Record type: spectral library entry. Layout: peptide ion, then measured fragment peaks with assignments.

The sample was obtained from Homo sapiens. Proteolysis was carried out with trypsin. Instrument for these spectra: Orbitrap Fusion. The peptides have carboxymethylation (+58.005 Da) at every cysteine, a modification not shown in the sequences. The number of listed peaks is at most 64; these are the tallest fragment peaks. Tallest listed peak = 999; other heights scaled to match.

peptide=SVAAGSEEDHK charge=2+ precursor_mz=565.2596
114.09	34	?
115.09	66	int AA-CO
115.46	16	?
129.10	54	y1-H2O
129.51	17	?
143.08	56	int AA
147.11	26	y1
149.00	83	?
149.01	122	?
149.04	30	?
159.11	999	a2
161.30	19	?
175.50	20	?
180.95	22	?
187.11	526	b2
189.66	22	?
213.12	35	?
239.03	21	?
258.15	298	b3
266.16	75	y2-H2O
284.17	235	y2
312.03	27	?
381.19	37	y3-H2O
392.17	29	y7-H2O++
399.20	67	y3
401.17	80	y7++
427.69	53	y8-H2O++
436.69	92	y8++
472.21	178	y9++
528.24	81	y4
627.25	30	?
655.24	45	?
657.29	43	y5
726.28	28	?
744.31	112	y6
745.32	28	?
783.33	93	y7-H2O
797.31	49	?
801.34	524	y7
815.31	51	?
872.38	273	y8
920.19	34	?
925.40	85	y9-H2O
943.42	561	y9
953.35	36	?
Est. probability: 99%